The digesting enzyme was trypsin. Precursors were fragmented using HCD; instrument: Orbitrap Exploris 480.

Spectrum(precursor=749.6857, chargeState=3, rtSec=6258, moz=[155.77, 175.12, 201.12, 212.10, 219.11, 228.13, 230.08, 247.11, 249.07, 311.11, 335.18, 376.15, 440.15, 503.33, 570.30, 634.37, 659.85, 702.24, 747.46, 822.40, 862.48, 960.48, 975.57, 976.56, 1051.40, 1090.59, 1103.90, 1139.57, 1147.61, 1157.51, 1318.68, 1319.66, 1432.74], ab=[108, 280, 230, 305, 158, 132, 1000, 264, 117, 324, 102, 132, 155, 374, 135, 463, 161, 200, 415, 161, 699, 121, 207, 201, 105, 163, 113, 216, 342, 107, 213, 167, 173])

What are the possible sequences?
1. YM[+15.9949]EFDLNGNGDIDIMSLKR | 99%

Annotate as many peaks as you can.
862.48 = y7 | 634.37 = y5 | 747.46 = y6 | 503.33 = y4 | 1147.61 = y10 | 311.11 = b2 | 175.12 = y1 | 247.11 = b2-CH4SO | 201.12 = internal SL | 1318.68 = y12 | 975.57 = y8 | 702.24 = b5 | 1432.74 = y13 | 1090.59 = y9 | 822.40 = y15-NH3++ | 659.85 = y12++ | 440.15 = b3 | 228.13 = internal LN | 376.15 = b3-CH4SO | 960.48 = y17-NH3++

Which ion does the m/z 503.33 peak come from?
m/z 503.33 corresponds to y4, i.e. the last 4 residues (SLKR), charge 1+.